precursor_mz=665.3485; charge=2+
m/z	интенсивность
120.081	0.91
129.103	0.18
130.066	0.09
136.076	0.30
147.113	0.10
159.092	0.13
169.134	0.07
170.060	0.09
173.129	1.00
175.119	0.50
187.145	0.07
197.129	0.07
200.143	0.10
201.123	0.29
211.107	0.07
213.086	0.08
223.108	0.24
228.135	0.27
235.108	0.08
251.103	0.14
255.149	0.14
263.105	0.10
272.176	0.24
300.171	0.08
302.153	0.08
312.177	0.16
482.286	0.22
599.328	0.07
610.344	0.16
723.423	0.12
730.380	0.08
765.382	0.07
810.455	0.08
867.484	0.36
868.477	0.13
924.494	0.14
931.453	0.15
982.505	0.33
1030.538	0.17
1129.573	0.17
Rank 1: SLFDGSLQGIHR
Est. probability: 0.99
PTMs: none
Monoisotopic mass: 1328.6837 Da
Mass error: -0.9 ppm
Share of listed intensity explained: 55%
Bonds covered: 9 of 11
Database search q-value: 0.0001
Protein: Carbamoyl phosphate synthase small chain (carA, B4F2U0)
Observed mass: 1328.682 Da
Order not fixed by the main ion series: S1-L2, G9-I10
Ion assignments: {"imm. F": 120.081, "a2": 173.129, "y1": 175.119, "b2": 201.123, "y2": 312.177, "y4": 482.286, "y5": 610.344, "y6": 723.423, "y7": 810.455, "y8": 867.484, "y9": 982.505, "y10": 1129.573}

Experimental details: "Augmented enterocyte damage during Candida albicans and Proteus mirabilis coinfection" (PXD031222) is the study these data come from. The study covers Candida albicans and Proteus mirabilis HI4320. Protease used: trypsin. Acquisition was done on Q Exactive HF.